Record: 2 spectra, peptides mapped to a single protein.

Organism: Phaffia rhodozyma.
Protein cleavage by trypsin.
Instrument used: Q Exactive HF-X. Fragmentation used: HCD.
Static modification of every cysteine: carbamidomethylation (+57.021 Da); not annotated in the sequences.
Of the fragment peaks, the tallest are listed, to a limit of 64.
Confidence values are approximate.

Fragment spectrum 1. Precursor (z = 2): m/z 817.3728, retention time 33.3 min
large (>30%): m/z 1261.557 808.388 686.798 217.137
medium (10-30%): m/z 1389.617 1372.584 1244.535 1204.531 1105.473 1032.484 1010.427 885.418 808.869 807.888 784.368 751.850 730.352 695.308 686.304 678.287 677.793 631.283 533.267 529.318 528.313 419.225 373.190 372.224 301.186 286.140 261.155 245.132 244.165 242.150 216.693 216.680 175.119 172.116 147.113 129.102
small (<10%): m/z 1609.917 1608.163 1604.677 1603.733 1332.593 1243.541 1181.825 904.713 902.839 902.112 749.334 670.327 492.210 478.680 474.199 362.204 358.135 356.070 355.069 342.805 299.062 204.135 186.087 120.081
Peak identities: {"y1 +K": 147.113, "y2 +G": 204.135, "y3 +G": 261.155, "y4 +T": 362.204, "y5 +G": 419.225, "y6 +N": 533.267, "y7 +H": 670.327, "y8 +N": 784.368, "y9 +T": 885.418, "y10 +F": 1032.484, "y12 +GD": 1204.531, "y13 +G": 1261.557, "y13(2+)": 631.283, "y14 +Q": 1389.617, "y14(2+)": 695.308, "y15(2+) +L": 751.850, "b2 +ML": 245.132, "b3 +Q": 373.190, "b7": 749.334, "y1-H2O": 129.102, "y13-H2O": 1243.541, "y13-NH3": 1244.535, "y14-NH3": 1372.584, "y14-H2O(2+)": 686.304, "y14-NH3(2+)": 686.798, "b13-H2O(2+)": 678.287, "a2": 217.137, "internal QG": 186.087, "internal LQ": 242.150, "internal QGGD": 358.135, "imm F": 120.081}
Likeliest peptide: MLQGGDFTNHNGTGGK
ID confidence: very high, 99%

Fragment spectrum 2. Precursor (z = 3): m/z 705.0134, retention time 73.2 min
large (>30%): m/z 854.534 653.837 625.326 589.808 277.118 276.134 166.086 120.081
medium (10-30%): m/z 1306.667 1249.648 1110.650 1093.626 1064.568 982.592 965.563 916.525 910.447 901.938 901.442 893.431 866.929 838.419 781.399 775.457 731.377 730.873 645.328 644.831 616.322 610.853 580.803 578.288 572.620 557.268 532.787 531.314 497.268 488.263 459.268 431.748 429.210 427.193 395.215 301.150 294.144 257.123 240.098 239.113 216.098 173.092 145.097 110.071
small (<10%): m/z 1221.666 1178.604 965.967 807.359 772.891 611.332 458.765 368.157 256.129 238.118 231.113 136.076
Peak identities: {"y1 +F": 166.086, "y2 +Q": 294.144, "y8": 807.359, "b2 +HT": 239.113, "b3 +R": 395.215, "b7": 775.457, "b8(2+) +S": 431.748, "b9(2+) +M": 497.268, "b10 +A": 1064.568, "b10(2+)": 532.787, "b11 +N": 1178.604, "b11(2+)": 589.808, "b12 +A": 1249.648, "b12(2+)": 625.326, "b13 +G": 1306.667, "b13(2+)": 653.837, "b15(2+) +PG": 730.873, "b16(2+) +T": 781.399, "b17(2+) +N": 838.419, "b18(2+) +G": 866.929, "b19(2+) +S": 910.447, "y2-H2O": 276.134, "y2-NH3": 277.118, "b9-H2O(2+)": 488.263, "b11-H2O(2+)": 580.803, "b12-H2O(2+)": 616.322, "b13-H2O(2+)": 644.831, "b13-NH3(2+)": 645.328, "b16-NH3(2+)": 772.891, "b19-H2O(2+)": 901.442, "b19-NH3(2+)": 901.938, "b20-NH3(2+)": 965.967, "internal TN": 216.098, "internal PGT-H2O": 238.118, "internal PGT": 256.129, "internal ANA": 257.123, "internal PGTNG": 427.193, "imm H": 110.071, "imm F": 120.081, "b15(2+) 13C": 731.377}
Likeliest peptide: HTRPGLLSMANAGPGTNGSQF
ID confidence: very high, 99%

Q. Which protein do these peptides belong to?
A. Peptidyl-prolyl cis-trans isomerase (A0A0F7SEU3).

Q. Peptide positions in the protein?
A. MLQGGDFTNHNGTGGK (59-74), HTRPGLLSMANAGPGTNGSQF (90-110).

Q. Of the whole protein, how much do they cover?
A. Out of 162 residues, 37; that is 23%.